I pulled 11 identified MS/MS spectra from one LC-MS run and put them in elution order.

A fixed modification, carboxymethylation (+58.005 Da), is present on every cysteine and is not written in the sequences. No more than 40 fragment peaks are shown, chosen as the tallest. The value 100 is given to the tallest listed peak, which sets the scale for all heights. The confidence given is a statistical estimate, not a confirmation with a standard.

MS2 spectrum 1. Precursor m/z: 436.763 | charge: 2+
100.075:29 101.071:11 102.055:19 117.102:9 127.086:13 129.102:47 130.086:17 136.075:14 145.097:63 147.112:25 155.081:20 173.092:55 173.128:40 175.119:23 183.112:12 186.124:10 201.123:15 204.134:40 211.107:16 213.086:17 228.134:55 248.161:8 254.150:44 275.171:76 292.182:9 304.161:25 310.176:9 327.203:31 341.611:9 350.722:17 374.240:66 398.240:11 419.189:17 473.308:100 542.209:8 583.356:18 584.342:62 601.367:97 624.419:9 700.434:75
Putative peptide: ATVQVVAGK - 99%
Theoretical neutral mass: 871.5127 Da; Bond coverage: 7 of 8; Order not fixed by the main ion series: A1-T2
Explained peaks: 101.071 immonium Q, 129.102 y(1)-H2O, 130.086 y(1)-NH3, 145.097 a(2), 147.112 y(1), 155.081 b(2)-H2O, 173.092 b(2), 173.128 internal-TV-CO, 183.112 internal-TV-H2O, 186.124 y(2)-H2O, 201.123 internal-TV, 204.134 y(2), 228.134 internal-VQ, 254.150 b(3)-H2O, 275.171 y(3), 327.203 internal-VQV, 350.722 y(7)(2+), 374.240 y(4), 398.240 internal-QVVA, 473.308 y(5), 584.342 y(6)-NH3, 601.367 y(6), 700.434 y(7)

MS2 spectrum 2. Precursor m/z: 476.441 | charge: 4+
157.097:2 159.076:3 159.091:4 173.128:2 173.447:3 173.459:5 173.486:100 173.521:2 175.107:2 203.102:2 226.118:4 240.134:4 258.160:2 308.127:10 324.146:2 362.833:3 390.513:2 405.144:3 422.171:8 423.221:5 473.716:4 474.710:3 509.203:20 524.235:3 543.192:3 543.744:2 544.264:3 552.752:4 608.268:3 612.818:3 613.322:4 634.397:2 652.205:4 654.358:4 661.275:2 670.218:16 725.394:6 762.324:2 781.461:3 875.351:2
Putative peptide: GTVWHKDCFTCSNCK - 90%
Theoretical neutral mass: 1901.7383 Da; Bond coverage: 5 of 14; Order not fixed by the main ion series: G1-T2, V3-T10, C14-K15
Explained peaks: 159.076 b(2), 159.091 immonium W, 240.134 b(3)-H2O, 308.127 y(2), 405.144 y(3)-NH3, 422.171 y(3), 509.203 y(4), 608.268 b(10)-H2O(2+), 652.205 y(5)-H2O, 670.218 y(5)

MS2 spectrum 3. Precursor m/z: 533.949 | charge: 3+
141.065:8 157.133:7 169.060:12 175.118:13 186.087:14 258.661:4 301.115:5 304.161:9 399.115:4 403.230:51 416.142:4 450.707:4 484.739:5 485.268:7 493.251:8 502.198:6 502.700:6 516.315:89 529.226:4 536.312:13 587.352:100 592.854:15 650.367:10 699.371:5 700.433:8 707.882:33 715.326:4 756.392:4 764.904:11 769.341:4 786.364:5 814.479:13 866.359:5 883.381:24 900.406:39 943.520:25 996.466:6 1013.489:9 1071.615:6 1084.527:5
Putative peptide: ANDDLKENIAIVER - 99%
Theoretical neutral mass: 1598.8264 Da; Bond coverage: 13 of 13; Order not fixed by the main ion series: none
Explained peaks: 169.060 b(2)-NH3, 175.118 y(1), 186.087 b(2), 258.661 y(4)(2+), 301.115 b(3), 304.161 y(2), 399.115 b(4)-NH3, 403.230 y(3), 416.142 b(4), 450.707 b(8)(2+), 485.268 internal-LKEN, 516.315 y(4), 529.226 b(5), 536.312 y(9)(2+), 587.352 y(5), 592.854 y(10)(2+), 650.367 y(11)(2+), 699.371 y(12)-NH3(2+), 700.433 y(6), 707.882 y(12)(2+), 756.392 y(13)-NH3(2+), 764.904 y(13)(2+), 769.341 b(7)-NH3, 786.364 b(7), 814.479 y(7), 883.381 b(8)-NH3, 900.406 b(8), 943.520 y(8), 996.466 b(9)-NH3, 1013.489 b(9), 1071.615 y(9), 1084.527 b(10)

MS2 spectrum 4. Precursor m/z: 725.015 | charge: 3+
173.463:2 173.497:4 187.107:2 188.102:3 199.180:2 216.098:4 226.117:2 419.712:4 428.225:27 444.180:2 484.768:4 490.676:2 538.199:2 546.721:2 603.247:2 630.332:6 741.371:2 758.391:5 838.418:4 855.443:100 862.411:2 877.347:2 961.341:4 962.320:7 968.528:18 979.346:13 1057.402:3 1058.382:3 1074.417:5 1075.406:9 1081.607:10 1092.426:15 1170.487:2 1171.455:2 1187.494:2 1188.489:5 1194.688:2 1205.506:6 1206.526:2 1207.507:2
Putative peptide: NTSDANSCQIIIPQNQVNR - 90%
Theoretical neutral mass: 2172.0229 Da; Bond coverage: 7 of 18; Order not fixed by the main ion series: N1-T2, S3-Q9, N15-R19
Explained peaks: 188.102 a(2), 216.098 b(2), 226.117 internal-PQ, 419.712 y(7)-NH3(2+), 428.225 y(7)(2+), 484.768 y(8)(2+), 630.332 y(5), 741.371 y(6)-NH3, 758.391 y(6), 838.418 y(7)-NH3, 855.443 y(7), 961.341 b(9)-H2O, 962.320 b(9)-NH3, 968.528 y(8), 979.346 b(9), 1074.417 b(10)-H2O, 1075.406 b(10)-NH3, 1081.607 y(9), 1092.426 b(10), 1187.494 b(11)-H2O, 1188.489 b(11)-NH3, 1194.688 y(10), 1205.506 b(11)

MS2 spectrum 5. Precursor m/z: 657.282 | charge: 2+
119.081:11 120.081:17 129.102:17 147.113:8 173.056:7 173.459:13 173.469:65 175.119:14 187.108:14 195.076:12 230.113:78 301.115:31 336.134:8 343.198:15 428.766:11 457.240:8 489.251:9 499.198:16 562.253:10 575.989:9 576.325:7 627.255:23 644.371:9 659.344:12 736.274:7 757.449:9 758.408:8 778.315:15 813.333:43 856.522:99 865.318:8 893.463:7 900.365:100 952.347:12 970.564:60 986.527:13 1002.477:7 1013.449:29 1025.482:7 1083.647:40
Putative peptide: GDQLSWQYCR - 99%
Theoretical neutral mass: 1312.5506 Da; Bond coverage: 8 of 9; Order not fixed by the main ion series: G1-D2
Explained peaks: 173.056 b(2), 175.119 y(1), 301.115 b(3), 336.134 y(2), 499.198 y(3), 562.253 y(8)-H2O(2+), 627.255 y(4), 813.333 y(5), 900.365 y(6), 1013.449 y(7)

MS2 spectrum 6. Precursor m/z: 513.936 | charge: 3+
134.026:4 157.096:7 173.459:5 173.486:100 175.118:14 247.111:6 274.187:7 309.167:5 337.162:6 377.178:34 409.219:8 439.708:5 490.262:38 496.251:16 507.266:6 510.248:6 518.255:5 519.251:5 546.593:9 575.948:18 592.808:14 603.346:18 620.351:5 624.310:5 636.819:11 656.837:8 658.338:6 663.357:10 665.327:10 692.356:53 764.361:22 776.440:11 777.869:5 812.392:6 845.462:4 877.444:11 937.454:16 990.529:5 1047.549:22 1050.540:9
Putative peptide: GVAGAHGLLCLLSDR - 99%
Theoretical neutral mass: 1538.7875 Da; Bond coverage: 11 of 14; Order not fixed by the main ion series: G1-V2, G4-A5, S13-D14
Explained peaks: 157.096 b(2), 175.118 y(1), 337.162 internal-AGAH, 377.178 y(3), 490.262 y(4), 592.808 y(10)(2+), 603.346 y(5), 656.837 y(12)(2+), 663.357 b(8), 692.356 y(13)(2+), 764.361 y(6), 776.440 b(9), 877.444 y(7), 937.454 b(10), 990.529 y(8), 1047.549 y(9), 1050.540 b(11)

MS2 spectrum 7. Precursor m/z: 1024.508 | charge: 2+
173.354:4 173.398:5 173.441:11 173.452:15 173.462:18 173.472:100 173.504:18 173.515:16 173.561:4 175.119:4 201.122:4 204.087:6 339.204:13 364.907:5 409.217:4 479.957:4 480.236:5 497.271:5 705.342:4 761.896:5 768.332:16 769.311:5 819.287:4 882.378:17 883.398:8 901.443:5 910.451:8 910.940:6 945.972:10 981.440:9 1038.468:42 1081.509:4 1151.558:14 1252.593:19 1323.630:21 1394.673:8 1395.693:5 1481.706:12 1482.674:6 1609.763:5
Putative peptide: DIPLQSAATLGVNPCTAYR - 99%
Theoretical neutral mass: 2047.0044 Da; Bond coverage: 13 of 18; Order not fixed by the main ion series: D1-I2, P3-L4, P14-T16, A17-Y18
Explained peaks: 175.119 y(1), 201.122 a(2), 339.204 internal-PLQ, 409.217 y(3), 497.271 internal-PLQSA, 768.332 y(6), 882.378 y(7), 901.443 y(17)-H2O(2+), 910.451 y(17)(2+), 981.440 y(8), 1038.468 y(9), 1151.558 y(10), 1252.593 y(11), 1323.630 y(12), 1394.673 y(13), 1481.706 y(14), 1609.763 y(15)

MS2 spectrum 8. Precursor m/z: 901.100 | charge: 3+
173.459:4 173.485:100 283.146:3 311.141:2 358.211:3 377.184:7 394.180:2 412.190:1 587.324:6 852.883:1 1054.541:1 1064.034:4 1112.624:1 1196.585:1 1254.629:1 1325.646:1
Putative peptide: YFTYPFEEVSLAAEESMIHVPNK - 90%
Theoretical neutral mass: 2700.2782 Da; Bond coverage: 6 of 22; Order not fixed by the main ion series: Y1-F2, P5-A12, A13-E14, E15-V20, P21-K23
Explained peaks: 283.146 a(2), 311.141 b(2), 358.211 y(3), 394.180 b(3)-H2O, 412.190 b(3), 1054.541 y(9), 1064.034 y(19)(2+), 1254.629 y(11)

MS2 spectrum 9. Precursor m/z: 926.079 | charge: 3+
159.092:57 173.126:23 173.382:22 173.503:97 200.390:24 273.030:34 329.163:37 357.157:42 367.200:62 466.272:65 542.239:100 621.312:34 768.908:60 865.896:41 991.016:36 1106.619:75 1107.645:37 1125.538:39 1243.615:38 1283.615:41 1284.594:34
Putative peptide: [Acetyl]-AGWNAYIDNLM[Oxidation]ADGTCQDAAIVGYK - 90%
Theoretical neutral mass: 2775.2156 Da; Bond coverage: 6 of 24; Order not fixed by the main ion series: A1-W3, N4-A5, Y6-D13, G14-T15, C16-I21, G23-K25
Explained peaks: 159.092 immonium W, 329.163 a(3), 357.157 b(3), 367.200 y(3), 466.272 y(4), 542.239 b(5), 1125.538 y(10), 1283.615 y(12)

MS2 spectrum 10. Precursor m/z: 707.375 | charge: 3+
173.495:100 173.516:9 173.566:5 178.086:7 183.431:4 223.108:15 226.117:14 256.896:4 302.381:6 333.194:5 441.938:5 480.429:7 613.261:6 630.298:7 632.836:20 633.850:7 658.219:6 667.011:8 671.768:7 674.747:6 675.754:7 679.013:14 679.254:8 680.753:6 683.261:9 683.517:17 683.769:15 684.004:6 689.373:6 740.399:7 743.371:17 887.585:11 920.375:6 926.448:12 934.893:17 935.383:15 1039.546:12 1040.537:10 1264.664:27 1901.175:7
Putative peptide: LAACVNLIPQITSIYEWK - 90%
Theoretical neutral mass: 2119.1024 Da; Bond coverage: 6 of 17; Order not fixed by the main ion series: L1-N6, P9-Q10, T12-E16, W17-K18
Explained peaks: 223.108 y(3)-NH3(2+), 333.194 y(2), 613.261 b(6)-NH3, 630.298 b(6), 632.836 y(10)(2+), 689.373 y(11)(2+), 743.371 b(7), 926.448 y(7), 1039.546 y(8), 1264.664 y(10)

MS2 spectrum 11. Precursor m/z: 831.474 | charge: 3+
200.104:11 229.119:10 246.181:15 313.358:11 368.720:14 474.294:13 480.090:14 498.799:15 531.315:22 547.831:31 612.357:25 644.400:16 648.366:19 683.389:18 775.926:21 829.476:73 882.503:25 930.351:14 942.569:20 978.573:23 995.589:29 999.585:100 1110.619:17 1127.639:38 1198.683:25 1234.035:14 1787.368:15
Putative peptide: QALGLGLTQLVEAAQGLGQLGEVVK - 99%
Theoretical neutral mass: 2491.4010 Da; Bond coverage: 12 of 24; Order not fixed by the main ion series: Q1-A2, L3-Q9, V11-A13, G18-Q19, E22-V23, V24-K25
Explained peaks: 200.104 b(2), 229.119 internal-VE, 246.181 y(2), 474.294 y(4), 531.315 y(5), 644.400 y(6), 829.476 y(8), 882.503 b(9), 942.569 y(9), 978.573 b(10)-NH3, 995.589 b(10), 999.585 y(10), 1110.619 y(11)-NH3, 1127.639 y(11), 1198.683 y(12)

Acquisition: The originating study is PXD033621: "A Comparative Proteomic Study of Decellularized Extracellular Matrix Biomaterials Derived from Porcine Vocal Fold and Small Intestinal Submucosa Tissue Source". In terms of species, the sample is from Sus scrofa. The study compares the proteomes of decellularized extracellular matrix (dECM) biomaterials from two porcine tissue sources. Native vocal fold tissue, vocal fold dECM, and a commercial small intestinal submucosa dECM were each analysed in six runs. Sample conditions: material: vocal fold; treatment: native (not decellularized). Proteolysis: trypsin. Acquisition was done on Orbitrap Fusion.